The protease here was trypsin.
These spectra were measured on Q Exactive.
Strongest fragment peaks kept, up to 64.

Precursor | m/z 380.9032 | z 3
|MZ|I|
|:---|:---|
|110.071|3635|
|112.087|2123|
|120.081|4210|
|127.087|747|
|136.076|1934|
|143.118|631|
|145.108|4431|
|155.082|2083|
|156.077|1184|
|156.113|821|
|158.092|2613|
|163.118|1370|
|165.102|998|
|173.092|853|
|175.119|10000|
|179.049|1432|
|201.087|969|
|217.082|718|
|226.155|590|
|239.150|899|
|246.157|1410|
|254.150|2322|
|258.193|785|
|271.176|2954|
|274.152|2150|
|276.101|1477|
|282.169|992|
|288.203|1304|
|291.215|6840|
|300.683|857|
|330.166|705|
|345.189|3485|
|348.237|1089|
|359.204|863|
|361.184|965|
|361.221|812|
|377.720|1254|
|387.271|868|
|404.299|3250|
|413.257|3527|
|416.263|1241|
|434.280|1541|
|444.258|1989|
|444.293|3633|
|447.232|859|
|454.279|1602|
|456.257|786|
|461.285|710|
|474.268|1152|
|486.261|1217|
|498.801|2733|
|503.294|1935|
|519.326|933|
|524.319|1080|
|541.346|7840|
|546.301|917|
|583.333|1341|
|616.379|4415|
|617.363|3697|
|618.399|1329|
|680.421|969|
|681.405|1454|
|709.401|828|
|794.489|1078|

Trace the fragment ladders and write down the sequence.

The precursor m/z of 380.9032 at charge 3+ translates to a neutral mass of 1139.688 Da.

y ions, from the C-terminus, starting at water plus a proton (19.018):
y1 175.119: +156.101 = R
y2 288.203: +113.084 = L/I
y3 387.271: +99.068 = V
y4 444.293: +57.022 = G
y5 541.346: +97.053 = P
Final y -> MH+: 599.35 = an unresolved gap

b series, N-terminal residue first, counted from a proton (1.007):
b1 274.152: +273.145 = E with the terminal +144.10
b2 345.189: +71.037 = A
b3 444.258: +99.069 = V

Given the precursor mass, the b ion at 444.258 and the y ion at 541.346 break bonds that are 156.10 apart: R

Matched peptide: [iTRAQ4plex]-EAVRPGVLR. Calculated mass: 1139.690 Da. The steps do not tell L from I, so the letters chosen there are not shown by the ladders.

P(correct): 0.99
Peak annotations:
R-NH3 immonium: 112.09
intact tag: 145.11
y1-NH3: 158.09
y1: 175.12
a1: 246.16
internal PGV: 254.15
y5 2+: 271.18
b1: 274.15
y2: 288.20
b4 2+: 300.68
b2: 345.19
b6 2+: 377.72
y3: 387.27
a3: 416.26
y8 2+: 434.28
b3: 444.26
y4: 444.29
y5-NH3: 524.32
y5: 541.35
b4-NH3: 583.33
y6-NH3: 680.42